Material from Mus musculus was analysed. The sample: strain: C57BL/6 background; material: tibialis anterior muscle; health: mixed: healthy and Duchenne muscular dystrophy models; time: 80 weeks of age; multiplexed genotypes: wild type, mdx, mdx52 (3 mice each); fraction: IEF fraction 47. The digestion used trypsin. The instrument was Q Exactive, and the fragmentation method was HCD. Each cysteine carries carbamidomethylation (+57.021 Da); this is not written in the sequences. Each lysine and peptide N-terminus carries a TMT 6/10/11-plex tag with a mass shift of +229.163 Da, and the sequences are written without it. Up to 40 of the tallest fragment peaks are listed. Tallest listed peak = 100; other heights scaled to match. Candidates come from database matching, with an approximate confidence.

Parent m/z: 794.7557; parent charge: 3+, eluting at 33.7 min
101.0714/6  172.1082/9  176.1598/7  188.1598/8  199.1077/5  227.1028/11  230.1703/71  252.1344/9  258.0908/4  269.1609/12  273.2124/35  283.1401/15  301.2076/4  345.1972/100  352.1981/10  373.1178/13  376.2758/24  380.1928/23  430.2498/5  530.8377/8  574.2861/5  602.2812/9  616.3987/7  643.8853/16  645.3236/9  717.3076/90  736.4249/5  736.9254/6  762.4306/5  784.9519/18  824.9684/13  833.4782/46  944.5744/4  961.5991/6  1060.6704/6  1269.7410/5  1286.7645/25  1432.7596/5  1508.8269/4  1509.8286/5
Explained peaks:
| m/z | ion |
|---|---|
| 376.2758 | y1 +K |
| 961.5991 | y6 |
| 1060.6704 | y7 +V |
| 530.8377 | y7(2+) |
| 1286.7645 | y9 +PE |
| 643.8853 | y9(2+) |
| 736.4249 | y11(2+) +GQ |
| 784.9519 | y12(2+) +P |
| 833.4782 | y13(2+) +P |
| 345.1972 | b1 +D |
| 602.2812 | b3 +PC |
| 717.3076 | b4 +D |
| 616.3987 | y3-17 |
| 944.5744 | y6-17 |
| 1269.7410 | y9-17 |
| 824.9684 | y13-17(2+) |
| 574.2861 | a3 |
| 199.1077 | int(PE-28) |
| 227.1028 | int(PE) |
| 252.1344 | int(PPG) |
| 258.0908 | int(PC) |
| 283.1401 | int(PGQ) |
| 373.1178 | int(PCD) |
| 380.1928 | int(PPGQ) |
| 101.0714 | imm Q |
| 230.1703 | cleaved tag |
| 736.9254 | y11(2+) M+1 |
Rank 1: DPCDPPGQPEVTNITRK
Estimated confidence: confident
Modified residues: only the fixed ones
Formula: C96[13C]8H170N26[15N]2O33S
Precursor error: +1.6 ppm
Share of listed intensity explained: 82%
Cleavages seen: 9 of 16
Protein's organism: Mus musculus
Order not fixed by the main ion series: P2-C3, G7-Q8, P9-E10, T12-R16